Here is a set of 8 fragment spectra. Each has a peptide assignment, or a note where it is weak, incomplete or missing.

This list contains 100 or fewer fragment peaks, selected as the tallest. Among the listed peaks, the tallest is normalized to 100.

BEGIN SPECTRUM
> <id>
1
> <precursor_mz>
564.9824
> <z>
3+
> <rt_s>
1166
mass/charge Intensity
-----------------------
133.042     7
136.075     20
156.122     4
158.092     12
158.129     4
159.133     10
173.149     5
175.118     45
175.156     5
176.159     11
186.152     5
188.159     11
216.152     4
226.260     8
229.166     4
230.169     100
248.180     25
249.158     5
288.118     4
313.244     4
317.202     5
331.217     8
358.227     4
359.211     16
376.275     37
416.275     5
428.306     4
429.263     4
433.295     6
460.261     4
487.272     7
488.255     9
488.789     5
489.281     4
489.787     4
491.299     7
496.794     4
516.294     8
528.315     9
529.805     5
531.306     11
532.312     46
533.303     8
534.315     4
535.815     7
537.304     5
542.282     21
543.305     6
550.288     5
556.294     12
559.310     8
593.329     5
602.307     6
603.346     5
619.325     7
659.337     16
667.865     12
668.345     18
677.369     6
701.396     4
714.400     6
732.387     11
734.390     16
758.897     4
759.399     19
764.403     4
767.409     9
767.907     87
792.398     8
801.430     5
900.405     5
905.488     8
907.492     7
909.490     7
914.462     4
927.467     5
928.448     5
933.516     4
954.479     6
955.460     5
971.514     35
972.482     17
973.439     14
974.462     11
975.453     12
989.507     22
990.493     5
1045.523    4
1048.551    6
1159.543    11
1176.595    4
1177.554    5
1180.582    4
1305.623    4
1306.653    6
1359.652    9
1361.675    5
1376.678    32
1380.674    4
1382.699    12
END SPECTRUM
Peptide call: (+229.16)-EENK(+229.16)GGEDK(+229.16)
P(correct): 0.90
Taxon: Homo sapiens
Peak annotations: whole tag 230.169, a1 331.217, b1 359.211, y1 376.275, a2 460.261, b2 488.255, y2 491.299, b6++ 537.304, parent-NH3+++ 559.310, b3 602.307, y7++ 603.346, b8++ 659.337, y8++ 667.865, y4 677.369, y5 734.390

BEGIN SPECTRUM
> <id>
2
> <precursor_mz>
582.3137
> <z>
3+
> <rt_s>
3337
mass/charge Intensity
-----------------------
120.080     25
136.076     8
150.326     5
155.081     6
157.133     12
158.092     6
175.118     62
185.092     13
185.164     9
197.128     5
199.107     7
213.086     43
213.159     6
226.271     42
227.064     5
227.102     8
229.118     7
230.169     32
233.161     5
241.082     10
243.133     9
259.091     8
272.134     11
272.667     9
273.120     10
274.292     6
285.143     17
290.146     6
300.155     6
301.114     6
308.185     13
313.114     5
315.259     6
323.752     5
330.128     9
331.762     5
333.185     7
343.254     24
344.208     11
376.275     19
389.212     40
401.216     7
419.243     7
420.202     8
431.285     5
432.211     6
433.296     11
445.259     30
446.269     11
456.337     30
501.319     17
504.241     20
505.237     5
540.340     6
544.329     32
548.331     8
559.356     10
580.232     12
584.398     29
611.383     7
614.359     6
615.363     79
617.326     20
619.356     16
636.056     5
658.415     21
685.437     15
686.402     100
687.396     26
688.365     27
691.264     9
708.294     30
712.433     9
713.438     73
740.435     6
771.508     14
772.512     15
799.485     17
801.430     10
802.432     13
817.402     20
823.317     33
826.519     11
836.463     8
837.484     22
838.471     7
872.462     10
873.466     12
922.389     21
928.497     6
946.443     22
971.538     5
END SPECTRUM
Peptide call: (+229.16)-NTVAAIEEALDVDR
P(correct): 0.99
Taxon: Homo sapiens
Peak annotations: y1-NH3 158.092, y1 175.118, whole tag 230.169, y2-H2O 272.134, y2-NH3 273.120, y2 290.146, int ALD 300.155, int EEA 330.128, b1 344.208, y3 389.212, b2 445.259, y4 504.241, b3 544.329, b4 615.363, y5 617.326, b5 686.402, y6 688.365, b6 799.485, y7 817.402, y8 946.443

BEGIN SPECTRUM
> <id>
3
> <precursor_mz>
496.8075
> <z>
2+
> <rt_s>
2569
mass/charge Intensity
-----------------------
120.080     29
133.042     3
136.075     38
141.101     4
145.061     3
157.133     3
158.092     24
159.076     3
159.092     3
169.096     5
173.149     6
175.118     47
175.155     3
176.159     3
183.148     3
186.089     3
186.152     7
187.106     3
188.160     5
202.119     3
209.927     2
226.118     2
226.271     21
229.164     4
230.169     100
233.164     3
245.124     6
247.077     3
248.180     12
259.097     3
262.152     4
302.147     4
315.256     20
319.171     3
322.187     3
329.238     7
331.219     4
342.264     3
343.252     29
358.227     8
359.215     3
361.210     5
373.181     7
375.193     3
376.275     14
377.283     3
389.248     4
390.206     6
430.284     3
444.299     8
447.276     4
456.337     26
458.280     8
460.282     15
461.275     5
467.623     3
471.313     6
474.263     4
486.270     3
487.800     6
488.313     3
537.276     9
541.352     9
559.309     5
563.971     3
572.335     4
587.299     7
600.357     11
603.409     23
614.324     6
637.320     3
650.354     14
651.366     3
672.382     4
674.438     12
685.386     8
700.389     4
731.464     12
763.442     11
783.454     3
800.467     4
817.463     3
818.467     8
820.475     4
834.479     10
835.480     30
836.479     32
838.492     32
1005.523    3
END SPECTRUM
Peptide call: (+229.16)-LLFAGSR
P(correct): 0.99
Taxon: Homo sapiens
Peak annotations: imm(F) 120.080, y1-NH3 158.092, y1 175.118, whole tag 230.169, y2-NH3 245.124, y2 262.152, y3-NH3 302.147, a1 315.256, y3 319.171, b1 343.252, y4-NH3 373.181, y4 390.206, b2 456.337, parent-H2O++ 487.800, y5 537.276, b3 603.409, y6 650.354, b4 674.438, b5 731.464

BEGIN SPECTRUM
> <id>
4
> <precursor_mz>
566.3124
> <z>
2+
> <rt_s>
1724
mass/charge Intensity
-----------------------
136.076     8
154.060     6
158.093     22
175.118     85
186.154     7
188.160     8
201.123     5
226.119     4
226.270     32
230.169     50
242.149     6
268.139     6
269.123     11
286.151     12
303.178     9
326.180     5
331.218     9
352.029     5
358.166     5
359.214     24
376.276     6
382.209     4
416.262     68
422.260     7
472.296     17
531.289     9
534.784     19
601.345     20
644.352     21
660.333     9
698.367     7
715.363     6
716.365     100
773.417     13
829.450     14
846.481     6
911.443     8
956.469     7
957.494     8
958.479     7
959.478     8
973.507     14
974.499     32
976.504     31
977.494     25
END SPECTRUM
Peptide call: (+229.16)-EIEDLQR
P(correct): 0.99
Taxon: Homo sapiens
Peak annotations: y1-NH3 158.093, y1 175.118, whole tag 230.169, int LQ 242.149, y2-NH3 286.151, y2 303.178, a1 331.218, b1 359.214, y3 416.262, b2 472.296, y4 531.289, b3 601.345, y5 660.333, b4 716.365, y6 773.417, b5 829.450

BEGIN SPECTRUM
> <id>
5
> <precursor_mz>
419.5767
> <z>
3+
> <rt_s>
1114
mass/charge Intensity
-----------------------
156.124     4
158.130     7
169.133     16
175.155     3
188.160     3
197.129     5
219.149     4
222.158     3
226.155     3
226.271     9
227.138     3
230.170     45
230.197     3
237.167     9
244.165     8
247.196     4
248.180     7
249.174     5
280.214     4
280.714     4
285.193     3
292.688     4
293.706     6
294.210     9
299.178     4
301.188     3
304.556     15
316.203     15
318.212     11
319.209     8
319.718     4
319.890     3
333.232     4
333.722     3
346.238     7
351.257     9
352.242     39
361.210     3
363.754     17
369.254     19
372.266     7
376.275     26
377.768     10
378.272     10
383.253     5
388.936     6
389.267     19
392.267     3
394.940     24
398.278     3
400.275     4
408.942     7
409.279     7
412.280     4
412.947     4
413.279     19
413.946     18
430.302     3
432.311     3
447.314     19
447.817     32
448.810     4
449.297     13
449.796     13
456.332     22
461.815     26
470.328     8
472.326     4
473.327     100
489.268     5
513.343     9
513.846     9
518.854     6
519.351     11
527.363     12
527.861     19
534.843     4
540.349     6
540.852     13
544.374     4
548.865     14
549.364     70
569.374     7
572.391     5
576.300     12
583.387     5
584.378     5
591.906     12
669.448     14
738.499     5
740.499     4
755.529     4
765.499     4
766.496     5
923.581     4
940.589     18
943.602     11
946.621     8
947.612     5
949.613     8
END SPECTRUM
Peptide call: (+229.16)-MQSPHAK(+229.16)
P(correct): 0.90
Taxon: Homo sapiens
Peak annotations: whole tag 230.170, y3++ 292.688, b1 361.210, y1 376.275, y2 447.314, b2 489.268, b3 576.300

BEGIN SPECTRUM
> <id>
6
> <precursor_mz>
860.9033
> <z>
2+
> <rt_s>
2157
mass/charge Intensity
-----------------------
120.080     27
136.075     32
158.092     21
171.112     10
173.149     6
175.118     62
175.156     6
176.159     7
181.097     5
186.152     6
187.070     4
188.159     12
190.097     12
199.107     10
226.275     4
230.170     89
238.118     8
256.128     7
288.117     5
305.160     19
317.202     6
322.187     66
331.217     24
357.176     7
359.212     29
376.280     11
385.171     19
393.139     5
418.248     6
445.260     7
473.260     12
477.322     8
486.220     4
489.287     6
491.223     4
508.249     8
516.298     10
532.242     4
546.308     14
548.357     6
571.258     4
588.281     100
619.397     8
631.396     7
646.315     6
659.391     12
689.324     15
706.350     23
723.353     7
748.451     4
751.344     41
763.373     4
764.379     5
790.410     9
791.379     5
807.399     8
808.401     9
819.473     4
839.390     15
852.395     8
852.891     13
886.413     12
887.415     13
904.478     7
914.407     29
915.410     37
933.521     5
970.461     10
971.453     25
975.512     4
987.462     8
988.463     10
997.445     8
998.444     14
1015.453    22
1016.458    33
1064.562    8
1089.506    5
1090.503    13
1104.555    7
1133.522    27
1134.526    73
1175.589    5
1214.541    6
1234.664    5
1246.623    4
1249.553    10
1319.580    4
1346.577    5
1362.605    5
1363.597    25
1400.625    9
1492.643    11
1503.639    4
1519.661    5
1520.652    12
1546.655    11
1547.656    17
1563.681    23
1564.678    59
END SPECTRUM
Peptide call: (+229.16)-ENDYYTPTGEFR
P(correct): 0.99
Taxon: Homo sapiens
Peak annotations: imm(F) 120.080, imm(Y) 136.075, y1-NH3 158.092, int TP-CO 171.112, y1 175.118, int TP-H2O 181.097, int GE 187.070, int TP 199.107, whole tag 230.170, int PTG-H2O 238.118, int PTG 256.128, int TGE 288.117, y2-NH3 305.160, y2 322.187, a1 331.217, int TPTG 357.176, b1 359.212, int PTGE 385.171, int NDY 393.139, a2 445.260, y4-NH3 491.223, y4 508.249, int PTGEF 532.242, b3-NH3 571.258, b3 588.281, y6-NH3 689.324, y6 706.350, a4 723.353, b4 751.344, y7 807.399, parent-NH3++ 852.395, parent-NH3++ M+1 852.891, a5 886.413, a5 M+1 887.415, b5 914.407, y8 970.461, a6 987.462, b6-H2O 997.445, b6 1015.453, y9 1133.522, y11 1362.605

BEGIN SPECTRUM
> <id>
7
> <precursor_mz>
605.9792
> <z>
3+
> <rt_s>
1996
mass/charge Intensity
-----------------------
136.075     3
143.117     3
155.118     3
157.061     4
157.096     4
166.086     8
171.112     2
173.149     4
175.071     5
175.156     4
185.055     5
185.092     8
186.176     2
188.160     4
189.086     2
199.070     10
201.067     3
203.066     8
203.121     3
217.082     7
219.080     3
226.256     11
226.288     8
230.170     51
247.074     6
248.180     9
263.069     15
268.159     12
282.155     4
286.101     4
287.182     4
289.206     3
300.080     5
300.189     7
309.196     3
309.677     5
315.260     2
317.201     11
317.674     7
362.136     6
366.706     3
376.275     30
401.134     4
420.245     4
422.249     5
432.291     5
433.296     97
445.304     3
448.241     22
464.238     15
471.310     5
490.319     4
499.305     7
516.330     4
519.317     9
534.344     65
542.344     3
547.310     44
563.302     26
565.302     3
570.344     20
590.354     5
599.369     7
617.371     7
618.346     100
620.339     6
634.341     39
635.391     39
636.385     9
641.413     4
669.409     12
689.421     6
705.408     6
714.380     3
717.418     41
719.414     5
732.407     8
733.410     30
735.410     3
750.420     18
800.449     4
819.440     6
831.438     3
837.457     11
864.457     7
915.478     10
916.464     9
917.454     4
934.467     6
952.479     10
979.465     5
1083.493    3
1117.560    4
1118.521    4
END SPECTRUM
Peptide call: (+229.16)-SMVAVM(+15.99)DSDTTGK(+229.16)
P(correct): 0.55
Other contenders: (+229.16)-SM(+15.99)VAVMDSDTTGK(+229.16), 0.40
Taxon: Homo sapiens
Peak annotations, taking the likeliest candidate: int VA-CO 143.117, int VA 171.112, int DS-CO 175.071, int DS-H2O 185.055, int DT-CO 189.086, int DT-H2O 199.070, int DS 203.066, int DT 217.082, whole tag 230.170, int M(+15.99)D 263.069, a1 289.206, y4-H2O++ 309.196, b1 317.201, int VM(+15.99)D 362.136, y5-H2O++ 366.706, y1 376.275, a2 420.245, y2 433.296, b2 448.241, y3-H2O 516.330, a3 519.317, y3 534.344, b3 547.310, a4 590.354, b4 618.346, y4 635.391, a5 689.421, b5 717.418, y5-H2O 732.407, y5 750.420, b6-CH4SO 800.449, y6-H2O 819.440, y6 837.457, b6 864.457, b7-CH4SO 915.478, y7-H2O 934.467, y7 952.479

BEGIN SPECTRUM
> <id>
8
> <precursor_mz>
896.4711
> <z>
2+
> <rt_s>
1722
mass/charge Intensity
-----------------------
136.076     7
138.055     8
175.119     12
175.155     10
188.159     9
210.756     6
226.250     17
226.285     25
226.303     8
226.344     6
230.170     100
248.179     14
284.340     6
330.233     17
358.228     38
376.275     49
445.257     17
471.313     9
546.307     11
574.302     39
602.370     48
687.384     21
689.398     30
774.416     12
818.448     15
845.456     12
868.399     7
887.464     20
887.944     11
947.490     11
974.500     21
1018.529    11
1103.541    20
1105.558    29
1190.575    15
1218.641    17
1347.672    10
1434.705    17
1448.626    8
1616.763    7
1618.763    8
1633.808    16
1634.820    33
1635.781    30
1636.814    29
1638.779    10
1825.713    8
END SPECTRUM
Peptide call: (+229.16)-QSELSAEESPEK(+229.16)
P(correct): 0.99
Taxon: Homo sapiens
Peak annotations: whole tag 230.170, a1 330.233, b1 358.228, y1 376.275, b2 445.257, a3 546.307, b3 574.302, y3 602.370, b4 687.384, y4 689.398, b5 774.416, y5 818.448, b6 845.456, parent-H2O++ 887.464, parent-NH3++ 887.944, y6 947.490, b7 974.500, y7 1018.529, b8 1103.541, y8 1105.558, b9 1190.575, y9 1218.641, y10 1347.672, y11 1434.705

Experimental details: The analysed material came from Homo sapiens. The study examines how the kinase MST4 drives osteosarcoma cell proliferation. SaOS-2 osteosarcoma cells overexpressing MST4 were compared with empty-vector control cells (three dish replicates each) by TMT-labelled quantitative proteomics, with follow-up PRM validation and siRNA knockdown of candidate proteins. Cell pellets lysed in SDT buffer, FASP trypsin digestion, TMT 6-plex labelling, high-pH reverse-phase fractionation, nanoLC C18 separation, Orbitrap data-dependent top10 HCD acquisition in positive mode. Sample details: strain: SaOS-2; material: osteosarcoma cells; tmt mix: MST4 overexpression and empty vector control, three replicates each. Peptides were generated by digestion with trypsin. Spectra were acquired by HCD fragmentation; the instrument was Orbitrap Fusion.